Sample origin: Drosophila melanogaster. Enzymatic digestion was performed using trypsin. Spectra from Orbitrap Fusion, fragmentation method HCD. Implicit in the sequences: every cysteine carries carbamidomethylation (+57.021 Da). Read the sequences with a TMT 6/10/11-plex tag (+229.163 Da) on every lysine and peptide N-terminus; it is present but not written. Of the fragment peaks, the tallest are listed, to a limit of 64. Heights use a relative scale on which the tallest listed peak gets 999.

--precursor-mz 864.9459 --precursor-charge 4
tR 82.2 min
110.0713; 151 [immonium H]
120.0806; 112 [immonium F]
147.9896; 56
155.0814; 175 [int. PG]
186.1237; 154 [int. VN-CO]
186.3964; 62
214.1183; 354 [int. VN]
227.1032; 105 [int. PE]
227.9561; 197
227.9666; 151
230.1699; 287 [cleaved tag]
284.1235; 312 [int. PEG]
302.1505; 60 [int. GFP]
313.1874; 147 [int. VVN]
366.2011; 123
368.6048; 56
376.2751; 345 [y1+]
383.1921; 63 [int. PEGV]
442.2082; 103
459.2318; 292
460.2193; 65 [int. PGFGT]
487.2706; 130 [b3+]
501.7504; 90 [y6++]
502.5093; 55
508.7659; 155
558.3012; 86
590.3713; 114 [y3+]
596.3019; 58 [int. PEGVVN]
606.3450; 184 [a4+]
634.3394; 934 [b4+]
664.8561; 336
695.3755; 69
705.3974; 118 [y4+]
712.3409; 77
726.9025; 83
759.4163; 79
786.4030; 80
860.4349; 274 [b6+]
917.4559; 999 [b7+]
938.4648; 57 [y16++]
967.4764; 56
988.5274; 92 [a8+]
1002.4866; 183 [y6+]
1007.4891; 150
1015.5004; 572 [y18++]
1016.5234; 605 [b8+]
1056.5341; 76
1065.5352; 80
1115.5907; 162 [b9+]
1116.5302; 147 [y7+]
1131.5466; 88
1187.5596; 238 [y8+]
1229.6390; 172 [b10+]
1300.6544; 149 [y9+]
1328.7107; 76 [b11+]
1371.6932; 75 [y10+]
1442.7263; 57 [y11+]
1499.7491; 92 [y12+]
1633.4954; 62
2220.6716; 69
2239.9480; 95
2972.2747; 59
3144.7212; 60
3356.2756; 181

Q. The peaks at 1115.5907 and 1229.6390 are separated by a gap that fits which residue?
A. The gap equals 114.0483 and corresponds to asparagine (N), which has a residue mass of 114.0429.

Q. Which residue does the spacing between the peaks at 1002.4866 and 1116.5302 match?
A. Delta = 114.0436; match: asparagine (N) (residue mass 114.0429).

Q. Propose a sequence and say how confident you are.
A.
1. EAGFPEGVVNVVPGFGTAGAALANHCDVDK, 99%

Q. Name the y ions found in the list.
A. y1, y3, y4, y6, y7, y8, y9, y10, y11, y12, y16 and y18.

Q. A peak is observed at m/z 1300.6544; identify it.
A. m/z 1300.6544 represents y9+, namely the last 9 residues (LANHCDVDK), charge 1+.